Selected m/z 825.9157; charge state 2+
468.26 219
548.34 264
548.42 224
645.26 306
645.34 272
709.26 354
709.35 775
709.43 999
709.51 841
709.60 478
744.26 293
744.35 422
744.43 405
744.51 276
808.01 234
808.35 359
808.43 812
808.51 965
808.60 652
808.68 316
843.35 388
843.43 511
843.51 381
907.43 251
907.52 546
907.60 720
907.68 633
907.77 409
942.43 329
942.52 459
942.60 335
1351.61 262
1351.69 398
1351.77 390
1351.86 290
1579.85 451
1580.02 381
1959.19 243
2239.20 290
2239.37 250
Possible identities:
- [Carbamidomethyl]-LEDDDVVVGAISSFK | 0.30
- LE[Carbamidomethyl]DDDVVVGAISSFK | 0.05
- something else | 0.65
Same sequence; the site is what is uncertain.
Ion assignments, taking the likeliest candidate:
y4: 468.26
b5: 645.26
y7: 709.43
b6: 744.35
y8: 808.51
b7: 843.43
y9: 907.60
b8: 942.52
y13: 1351.69

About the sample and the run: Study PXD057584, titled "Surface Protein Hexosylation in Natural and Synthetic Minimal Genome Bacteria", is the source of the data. The study covers Mycoplasmoides genitalium G37 and Mycoplasma mycoides subsp. capri str. GM12. Sample details: strain: JCVI-Syn3A; material: membrane-enriched cell fraction; genotype: synthetic minimal genome; medium: SP4 medium with 3 mg/mL maltose; time: stationary phase; extract: trypsin/Lys-C digest, C18 cleanup. The proteins underwent trypsin digestion. Spectra were acquired on LTQ Orbitrap Velos Pro. MS2 resolution: low (0.5 m/z tolerance).